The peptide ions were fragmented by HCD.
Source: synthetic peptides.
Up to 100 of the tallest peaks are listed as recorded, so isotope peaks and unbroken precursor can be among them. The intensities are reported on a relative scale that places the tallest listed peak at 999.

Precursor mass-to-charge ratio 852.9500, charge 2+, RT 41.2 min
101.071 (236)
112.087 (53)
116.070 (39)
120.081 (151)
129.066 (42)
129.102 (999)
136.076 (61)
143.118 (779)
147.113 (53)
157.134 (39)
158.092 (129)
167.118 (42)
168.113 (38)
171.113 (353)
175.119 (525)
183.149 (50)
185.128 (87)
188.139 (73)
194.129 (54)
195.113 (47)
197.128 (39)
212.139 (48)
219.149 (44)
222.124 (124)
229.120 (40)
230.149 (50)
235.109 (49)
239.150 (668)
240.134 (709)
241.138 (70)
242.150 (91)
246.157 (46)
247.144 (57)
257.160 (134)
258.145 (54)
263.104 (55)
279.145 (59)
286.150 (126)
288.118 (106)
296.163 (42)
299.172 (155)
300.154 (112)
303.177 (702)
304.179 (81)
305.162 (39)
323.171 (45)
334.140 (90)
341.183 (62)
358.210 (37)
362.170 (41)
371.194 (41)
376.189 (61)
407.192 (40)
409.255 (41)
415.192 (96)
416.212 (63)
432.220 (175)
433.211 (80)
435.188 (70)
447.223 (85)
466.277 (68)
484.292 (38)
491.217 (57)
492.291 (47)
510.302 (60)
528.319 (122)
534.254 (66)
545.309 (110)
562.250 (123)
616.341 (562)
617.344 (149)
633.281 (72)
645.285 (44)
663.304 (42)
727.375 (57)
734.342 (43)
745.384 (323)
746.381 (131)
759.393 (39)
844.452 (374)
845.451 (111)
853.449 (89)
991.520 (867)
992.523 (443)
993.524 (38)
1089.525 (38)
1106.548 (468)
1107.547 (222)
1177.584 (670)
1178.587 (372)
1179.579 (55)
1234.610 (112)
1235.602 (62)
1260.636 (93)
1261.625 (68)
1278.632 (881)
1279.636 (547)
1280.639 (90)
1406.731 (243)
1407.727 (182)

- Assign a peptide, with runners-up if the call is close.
  GLQKTADFVEAIEGAR 99%

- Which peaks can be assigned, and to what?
  101.071 [imm. Q], 112.087 [imm. R-17], 120.081 [imm. F], 129.066 [internal GA], 143.118 [a(2)], 157.134 [internal AI-28], 158.092 [y(1)-17], 171.113 [b(2)], 175.119 [y(1)], 185.128 [internal AI], 212.139 [internal KT-18], 219.149 [internal FV-28], 229.120 [internal VE], 230.149 [internal KT], 235.109 [internal DF-28], 242.150 [internal LQ], 246.157 [y(2)], 247.144 [internal FV], 257.160 [internal QK], 263.104 [internal DF], 286.150 [y(3)-17], 288.118 [internal TAD], 299.172 [b(3)], 300.154 [internal VEA], 303.177 [y(3)], 304.179 [y(3) iso1], 334.140 [internal ADF], 358.210 [internal QKT], 362.170 [internal DFV], 371.194 [internal AIEG], 376.189 [internal FVE], 409.255 [b(4)-18], 415.192 [y(4)-17], 416.212 [internal KTAD], 432.220 [y(4)], 433.211 [internal ADFV], 435.188 [internal TADF], 447.223 [internal FVEA], 491.217 [internal DFVE], 510.302 [b(5)-18], 528.319 [b(5)], 545.309 [y(5)], 616.341 [y(6)], 617.344 [y(6) iso1], 727.375 [y(7)-18], 745.384 [y(7)], 746.381 [y(7) iso1], 844.452 [y(8)], 845.451 [y(8) iso1], 991.520 [y(9)], 992.523 [y(9) iso1], 993.524 [y(9) iso2], 1089.525 [y(10)-17], 1106.548 [y(10)], 1107.547 [y(10) iso1], 1177.584 [y(11)], 1178.587 [y(11) iso1], 1278.632 [y(12)], 1279.636 [y(12) iso1], 1280.639 [y(12) iso2], 1406.731 [y(13)], 1407.727 [y(13) iso1]

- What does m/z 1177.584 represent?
  Peak at m/z 1177.584, assigned y(11): the last 11 residues (ADFVEAIEGAR), charge 1+.